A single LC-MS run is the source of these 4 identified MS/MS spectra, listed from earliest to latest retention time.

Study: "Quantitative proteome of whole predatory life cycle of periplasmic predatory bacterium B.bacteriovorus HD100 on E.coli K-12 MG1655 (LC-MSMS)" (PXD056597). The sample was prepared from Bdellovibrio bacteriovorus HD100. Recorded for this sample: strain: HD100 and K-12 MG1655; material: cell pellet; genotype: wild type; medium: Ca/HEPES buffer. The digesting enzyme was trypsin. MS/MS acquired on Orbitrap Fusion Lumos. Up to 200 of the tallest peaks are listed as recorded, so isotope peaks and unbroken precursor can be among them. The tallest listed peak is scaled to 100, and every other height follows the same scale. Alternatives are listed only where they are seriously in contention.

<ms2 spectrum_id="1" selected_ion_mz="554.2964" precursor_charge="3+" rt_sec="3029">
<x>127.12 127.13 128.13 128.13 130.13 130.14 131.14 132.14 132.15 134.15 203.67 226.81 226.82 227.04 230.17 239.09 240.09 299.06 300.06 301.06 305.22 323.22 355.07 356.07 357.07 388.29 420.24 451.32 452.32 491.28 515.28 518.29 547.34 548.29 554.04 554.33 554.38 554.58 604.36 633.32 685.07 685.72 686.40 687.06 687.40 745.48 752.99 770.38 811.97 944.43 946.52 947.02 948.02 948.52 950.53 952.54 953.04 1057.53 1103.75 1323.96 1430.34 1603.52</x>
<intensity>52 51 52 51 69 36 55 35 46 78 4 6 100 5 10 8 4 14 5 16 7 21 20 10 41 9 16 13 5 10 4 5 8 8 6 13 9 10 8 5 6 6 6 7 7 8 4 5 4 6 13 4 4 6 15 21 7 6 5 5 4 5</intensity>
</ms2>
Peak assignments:
  518.29 y4
  633.32 y5 +D
  770.38 y6 +H
  944.43 y8 +SS
  1057.53 y9 +L
  420.24 b1 +(tmtpro)-D
  491.28 b2 +A
  604.36 b3 +I
  548.29 precursor-18^3
  305.22 cleaved tag
  127.12 reporter ion
  127.13 reporter ion
  128.13 reporter ion
  128.13 reporter ion
  130.13 reporter ion
  130.14 reporter ion
  131.14 reporter ion
  132.14 reporter ion
  132.15 reporter ion
  134.15 reporter ion
Suggested sequence: (tmtpro)-DAILSSHDETLR
Confidence: 90%

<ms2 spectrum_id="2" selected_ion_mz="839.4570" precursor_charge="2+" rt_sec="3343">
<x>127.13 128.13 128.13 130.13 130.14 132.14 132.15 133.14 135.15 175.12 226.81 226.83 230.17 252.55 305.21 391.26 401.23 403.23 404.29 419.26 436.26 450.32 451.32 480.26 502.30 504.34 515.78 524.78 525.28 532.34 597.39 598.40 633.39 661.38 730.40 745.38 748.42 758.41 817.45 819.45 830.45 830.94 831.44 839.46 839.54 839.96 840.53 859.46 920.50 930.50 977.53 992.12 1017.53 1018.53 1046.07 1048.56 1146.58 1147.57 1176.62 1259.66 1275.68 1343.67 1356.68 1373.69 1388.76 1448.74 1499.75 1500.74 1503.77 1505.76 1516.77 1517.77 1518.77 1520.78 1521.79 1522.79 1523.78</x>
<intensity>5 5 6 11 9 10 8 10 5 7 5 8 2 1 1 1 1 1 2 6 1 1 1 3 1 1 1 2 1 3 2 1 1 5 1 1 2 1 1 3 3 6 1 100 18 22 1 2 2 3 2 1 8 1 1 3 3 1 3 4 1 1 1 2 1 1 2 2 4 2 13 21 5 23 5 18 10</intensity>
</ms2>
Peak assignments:
  175.12 y1 +R
  403.23 y3 +LD
  502.30 y4 +V
  758.41 y7 +GAQ
  859.46 y8 +T
  930.50 y9 +A
  1017.53 y10 +S
  1146.58 y11 +E
  1259.66 y12 +L
  419.26 b1 +(tmtpro)-N
  532.34 b2 +L
  661.38 b3 +E
  748.42 b4 +S
  819.45 b5 +A
  920.50 b6 +T
  977.53 b7 +G
  1048.56 b8 +A
  1176.62 b9 +Q
  1275.68 b10 +V
  1388.76 b11 +L
  730.40 b4-18
  391.26 a1
  504.34 a2
  633.39 a3
  830.45 precursor-18^2
  830.94 precursor-17^2
  839.46 precursor^2
  305.21 cleaved tag
  127.13 reporter ion
  128.13 reporter ion
  128.13 reporter ion
  130.13 reporter ion
  130.14 reporter ion
  132.14 reporter ion
  132.15 reporter ion
  133.14 reporter ion
  135.15 reporter ion
  831.44 precursor-17^2 iso1
  839.96 precursor^2 iso1
  1018.53 y10 iso1
  1147.57 y11 iso1
Suggested sequence: (tmtpro)-NLESATGAQVLDR
Confidence: 99%

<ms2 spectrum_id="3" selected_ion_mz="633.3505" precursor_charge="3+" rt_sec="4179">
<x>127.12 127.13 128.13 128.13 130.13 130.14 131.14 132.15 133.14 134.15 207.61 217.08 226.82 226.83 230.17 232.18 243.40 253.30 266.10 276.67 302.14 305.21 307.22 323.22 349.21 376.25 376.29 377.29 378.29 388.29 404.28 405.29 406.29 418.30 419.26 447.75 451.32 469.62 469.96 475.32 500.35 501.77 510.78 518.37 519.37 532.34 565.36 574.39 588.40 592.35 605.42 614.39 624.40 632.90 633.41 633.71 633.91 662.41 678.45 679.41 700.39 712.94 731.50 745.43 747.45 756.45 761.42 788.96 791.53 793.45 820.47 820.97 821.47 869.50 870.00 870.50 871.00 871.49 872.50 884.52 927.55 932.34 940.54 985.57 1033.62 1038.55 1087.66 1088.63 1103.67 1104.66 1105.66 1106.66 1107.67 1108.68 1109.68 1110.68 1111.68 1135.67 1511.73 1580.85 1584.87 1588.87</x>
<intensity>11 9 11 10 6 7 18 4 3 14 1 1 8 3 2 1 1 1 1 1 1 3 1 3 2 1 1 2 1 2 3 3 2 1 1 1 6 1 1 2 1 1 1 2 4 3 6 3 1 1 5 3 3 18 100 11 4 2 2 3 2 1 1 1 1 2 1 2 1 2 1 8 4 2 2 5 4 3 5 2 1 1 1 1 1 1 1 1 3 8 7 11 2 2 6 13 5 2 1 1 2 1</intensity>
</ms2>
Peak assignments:
  451.32 y1 +K(tmtpro)
  614.39 y2 +Y
  761.42 y3 +M(ox)
  419.26 b1 +(tmtpro)-N
  532.34 b2 +L
  679.41 b3 +F
  793.45 b4 +N
  1038.55 b7 +TSG
  940.54 y6-64
  305.21 cleaved tag
  127.12 reporter ion
  127.13 reporter ion
  128.13 reporter ion
  128.13 reporter ion
  130.13 reporter ion
  130.14 reporter ion
  131.14 reporter ion
  132.15 reporter ion
  133.14 reporter ion
  134.15 reporter ion
Suggested sequence: (tmtpro)-NLFNTSGVM(ox)YK(tmtpro)
Confidence: 90%

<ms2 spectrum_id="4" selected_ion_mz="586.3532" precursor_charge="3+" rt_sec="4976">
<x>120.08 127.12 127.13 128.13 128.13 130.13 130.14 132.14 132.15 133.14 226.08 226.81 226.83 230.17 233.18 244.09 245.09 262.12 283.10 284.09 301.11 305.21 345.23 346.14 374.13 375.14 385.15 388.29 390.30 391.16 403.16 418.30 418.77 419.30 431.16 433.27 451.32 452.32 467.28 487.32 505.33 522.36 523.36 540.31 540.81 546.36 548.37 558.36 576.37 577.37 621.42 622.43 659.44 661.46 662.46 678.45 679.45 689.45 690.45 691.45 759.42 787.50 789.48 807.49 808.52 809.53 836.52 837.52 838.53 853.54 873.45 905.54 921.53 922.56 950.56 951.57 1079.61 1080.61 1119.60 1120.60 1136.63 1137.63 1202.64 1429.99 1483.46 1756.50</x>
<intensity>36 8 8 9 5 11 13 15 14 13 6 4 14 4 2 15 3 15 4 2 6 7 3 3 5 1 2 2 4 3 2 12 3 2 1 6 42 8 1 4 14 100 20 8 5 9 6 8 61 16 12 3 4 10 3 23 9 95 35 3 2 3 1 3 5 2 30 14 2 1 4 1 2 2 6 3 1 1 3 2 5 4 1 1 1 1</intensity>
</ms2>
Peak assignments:
  451.32 y1 +K(tmtpro)
  522.36 y2 +A
  621.42 y3 +V
  678.45 y4 +G
  807.49 y5 +E
  921.53 y6 +N
  418.30 b1 +(tmtpro)-L
  505.33 b2 +S
  576.37 b3 +A
  689.45 b4 +L
  836.52 b5 +F
  950.56 b6 +N
  1079.61 b7 +E
  1136.63 b8 +G
  789.48 y5-18
  487.32 b2-18
  558.36 b3-18
  1119.60 b8-17
  390.30 a1
  548.37 a3
  661.46 a4
  808.52 a5
  922.56 a6
  226.08 internal-NE-18
  244.09 internal-NE
  262.12 internal-FN
  283.10 internal-NEG-18
  301.11 internal-NEG
  391.16 internal-FNE
  120.08 immonium F
  305.21 cleaved tag
  127.12 reporter ion
  127.13 reporter ion
  128.13 reporter ion
  128.13 reporter ion
  130.13 reporter ion
  130.14 reporter ion
  132.14 reporter ion
  132.15 reporter ion
  133.14 reporter ion
  245.09 internal-NE iso1
  419.30 b1 iso1
  452.32 y1 iso1
  523.36 y2 iso1
  577.37 b3 iso1
  622.43 y3 iso1
  662.46 a4 iso1
  679.45 y4 iso1
  690.45 b4 iso1
  691.45 b4 iso2
  809.53 a5 iso1
  837.52 b5 iso1
  838.53 b5 iso2
  951.57 b6 iso1
  1080.61 b7 iso1
  1120.60 b8-17 iso1
  1137.63 b8 iso1
Suggested sequence: (tmtpro)-LSALFNEGVAK(tmtpro)
Confidence: 99%